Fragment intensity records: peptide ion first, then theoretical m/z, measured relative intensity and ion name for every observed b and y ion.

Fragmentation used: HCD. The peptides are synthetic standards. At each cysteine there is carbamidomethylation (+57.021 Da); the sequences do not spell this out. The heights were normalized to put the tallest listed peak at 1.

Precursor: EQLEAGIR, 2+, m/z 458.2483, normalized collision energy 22
```
786.447  0.01 (y7)
658.388  0.89 (y6)
628.294  0.01 (b6)
571.272  0.01 (b5)
545.304  0.93 (y5)
500.235  0.01 (b4)
416.262  1.00 (y4)
393.727  0.03 (y7++)
371.193  0.04 (b3)
345.224  0.66 (y3)
329.698  0.27 (y6++)
288.203  0.06 (y2)
273.156  0.01 (y5++)
258.108  0.26 (b2)
175.119  0.15 (y1)
```

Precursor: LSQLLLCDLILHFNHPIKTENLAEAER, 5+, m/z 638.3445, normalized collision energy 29
```
1032.496  0.12 (y9)
916.150  0.18 (y23+++)
878.455  0.59 (y22+++)
840.760  0.70 (y21+++)
802.405  0.11 (y7)
787.417  0.44 (y20+++)
754.397  0.12 (y13++)
749.074  0.23 (y19+++)
711.380  0.23 (y18+++)
688.362  0.20 (y6)
685.867  0.32 (y12++)
673.685  0.26 (y17+++)
639.013  1.00 (b16+++)
635.990  0.31 (y16+++)
580.799  0.13 (y10++)
575.278  0.63 (y5)
555.350  0.18 (b5)
504.241  0.57 (y4)
457.581  0.09 (y12+++)
442.266  0.24 (b4)
375.199  0.21 (y3)
329.182  0.45 (b3)
201.123  0.47 (b2)
175.119  0.28 (y1)
```

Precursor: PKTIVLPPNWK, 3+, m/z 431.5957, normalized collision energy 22
```
754.425  0.07 (y6)
652.439  0.21 (b6)
641.341  1.00 (y5)
544.288  0.32 (y4)
539.355  0.16 (b5)
447.235  0.02 (y3)
440.287  0.02 (b4)
377.716  0.05 (y6++)
375.250  0.03 (b7++)
333.192  0.01 (y2)
326.723  0.07 (b6++)
321.174  0.70 (y5++)
272.648  0.01 (y4++)
270.181  0.03 (b5++)
226.155  0.02 (b2)
147.113  0.02 (y1)
```

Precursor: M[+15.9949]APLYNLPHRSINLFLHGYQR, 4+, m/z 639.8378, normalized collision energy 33
```
1064.564  0.40 (y17++)
983.032  0.26 (y16++)
920.474  0.17 (y7)
869.468  1.00 (y14++)
820.942  0.13 (y13++)
818.935  0.15 (b14++)
780.090  0.58 (y19+++)
773.405  0.35 (y6)
747.740  0.15 (y18+++)
710.045  0.58 (y17+++)
660.321  0.65 (y5)
655.690  0.13 (y16+++)
630.846  0.21 (y10++)
579.981  0.20 (y14+++)
574.304  0.13 (y9++)
546.292  0.13 (b14+++)
523.262  0.47 (y4)
387.206  0.21 (y6++)
330.664  0.52 (y5++)
219.080  0.66 (b2)
175.119  0.34 (y1)
```

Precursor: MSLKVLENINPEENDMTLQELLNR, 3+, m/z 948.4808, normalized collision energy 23
```
1701.811  0.11 (y14)
1475.716  0.13 (y12)
1368.719  0.10 (b12)
1346.673  0.24 (y11)
1232.630  0.20 (y10)
1221.598  0.10 (b21++)
1142.624  0.76 (b10)
1117.603  0.30 (y9)
1100.535  0.08 (b19++)
1028.581  0.36 (b9)
986.563  0.57 (y8)
979.964  0.10 (b17++)
915.497  0.30 (b8)
908.431  0.24 (y15++)
885.515  0.54 (y7)
863.919  0.14 (b15++)
851.409  1.00 (y14++)
806.406  0.09 (b14++)
801.454  0.17 (b7)
772.431  0.69 (y6)
749.385  0.16 (b13++)
684.863  0.07 (b12++)
672.411  0.19 (b6)
644.373  0.44 (y5)
620.342  0.07 (b11++)
571.816  0.17 (b10++)
559.327  0.14 (b5)
515.330  0.39 (y4)
514.794  0.07 (b9++)
460.259  0.05 (b4)
458.252  0.07 (b8++)
402.246  0.49 (y3)
289.162  0.59 (y2)
175.119  0.25 (y1)
```

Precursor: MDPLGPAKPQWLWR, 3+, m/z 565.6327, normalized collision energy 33
```
1351.763  0.01 (y11)
1238.679  0.03 (y10)
1181.658  0.02 (y9)
1084.605  0.04 (y8)
1013.568  0.05 (y7)
885.473  0.71 (y6)
788.420  0.03 (y5)
782.425  0.04 (y13++)
724.912  0.31 (y12++)
676.385  0.41 (y11++)
660.362  0.06 (y4)
619.843  1.00 (y10++)
591.333  0.23 (y9++)
542.806  0.02 (y8++)
514.233  0.02 (b5)
507.288  0.09 (y7++)
474.282  0.04 (y3)
457.212  0.01 (b4)
443.240  0.06 (y6++)
361.198  0.03 (y2)
344.127  0.04 (b3)
247.075  0.11 (b2)
175.119  0.05 (y1)
```

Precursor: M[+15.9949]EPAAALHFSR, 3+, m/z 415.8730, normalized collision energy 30
```
872.474  0.51 (y8)
801.437  0.74 (y7)
730.399  0.46 (y6)
659.362  0.44 (y5)
587.249  0.02 (b6)
546.278  1.00 (y4)
485.267  0.69 (y9++)
436.741  0.42 (y8++)
409.219  0.89 (y3)
401.222  0.41 (y7++)
365.703  0.20 (y6++)
330.185  0.17 (y5++)
277.085  0.18 (b2)
273.643  0.53 (y4++)
262.151  0.20 (y2)
175.119  0.34 (y1)
```

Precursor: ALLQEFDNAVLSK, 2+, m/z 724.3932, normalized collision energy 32
```
1263.658  0.15 (y11)
1150.574  0.33 (y10)
1101.557  0.01 (b10)
1022.515  0.87 (y9)
1002.489  0.03 (b9)
931.452  0.01 (b8)
893.473  0.60 (y8)
817.409  0.01 (b7)
746.404  0.31 (y7)
702.382  0.01 (b6)
688.875  0.01 (y12++)
631.377  0.25 (y6)
575.791  0.05 (y10++)
555.314  0.06 (b5)
517.334  0.13 (y5)
447.240  0.03 (y8++)
446.297  0.23 (y4)
426.271  0.06 (b4)
347.229  0.53 (y3)
298.213  0.24 (b3)
234.145  0.42 (y2)
185.128  1.00 (b2)
147.113  0.12 (y1)
```

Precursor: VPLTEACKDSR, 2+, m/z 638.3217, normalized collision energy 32
```
1176.568  0.08 (y10)
1079.515  0.29 (y9)
1014.492  0.11 (b9)
966.431  0.51 (y8)
865.383  0.21 (y7)
771.371  0.01 (b7)
736.341  0.22 (y6)
665.304  0.10 (y5)
611.340  0.01 (b6)
588.788  1.00 (y10++)
540.261  0.11 (y9++)
505.273  0.03 (y4)
483.719  0.15 (y8++)
433.195  0.01 (y7++)
411.260  0.03 (b4)
377.178  0.04 (y3)
368.674  0.01 (y6++)
310.213  0.06 (b3)
262.151  0.60 (y2)
197.128  0.22 (b2)
175.119  0.03 (y1)
```

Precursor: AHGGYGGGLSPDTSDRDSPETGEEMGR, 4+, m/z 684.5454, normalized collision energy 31
```
1207.490  0.01 (y11)
1092.463  0.04 (y10)
1005.431  0.04 (y9)
983.408  0.18 (y18++)
978.920  0.02 (b20++)
939.892  1.00 (y17++)
908.378  0.04 (y8)
891.366  0.31 (y16++)
865.872  0.03 (b18++)
857.390  0.26 (b10)
835.347  0.04 (b25+++)
833.852  0.37 (y15++)
822.356  0.01 (b17++)
783.328  0.15 (y14++)
779.335  0.17 (y7)
770.358  0.41 (b9)
739.812  0.04 (y13++)
682.299  0.09 (y12++)
678.288  0.21 (y6)
657.274  0.67 (b8)
655.941  0.09 (y18+++)
629.278  0.05 (b14++)
626.931  0.45 (y17+++)
621.266  0.24 (y5)
600.253  0.07 (b7)
543.231  0.04 (b6)
503.219  0.07 (y9++)
492.223  0.11 (y4)
486.210  0.07 (b5)
429.199  0.17 (b10++)
390.171  0.03 (y7++)
385.683  0.04 (b9++)
363.181  0.10 (y3)
329.141  0.04 (b8++)
323.146  0.03 (b4)
300.630  0.01 (b7++)
266.125  0.04 (b3)
232.140  0.04 (y2)
209.103  0.17 (b2)
175.119  0.04 (y1)
```

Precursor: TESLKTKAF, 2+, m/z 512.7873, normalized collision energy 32
```
923.520  0.05 (y8)
859.488  0.09 (b8)
794.477  0.64 (y7)
788.451  0.08 (b7)
707.445  0.15 (y6)
660.356  0.09 (b6)
594.361  0.39 (y5)
559.309  0.04 (b5)
466.266  0.28 (y4)
462.263  0.21 (y8++)
431.214  0.05 (b4)
430.248  0.32 (b8++)
397.742  0.54 (y7++)
394.729  0.04 (b7++)
365.218  0.16 (y3)
354.226  0.03 (y6++)
318.130  0.29 (b3)
297.684  0.04 (y5++)
237.123  0.31 (y2)
231.098  1.00 (b2)
166.086  0.55 (y1)
```

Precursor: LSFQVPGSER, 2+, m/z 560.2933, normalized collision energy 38
```
1006.495  0.06 (y9)
919.463  0.06 (y8)
772.395  0.11 (y7)
644.336  0.23 (y6)
575.319  0.01 (b5)
545.268  1.00 (y5)
476.250  0.03 (b4)
448.215  0.04 (y4)
391.194  0.01 (y3)
348.192  0.01 (b3)
322.672  0.01 (y6++)
304.162  0.01 (y2)
273.138  0.04 (y5++)
201.123  0.08 (b2)
175.119  0.12 (y1)
```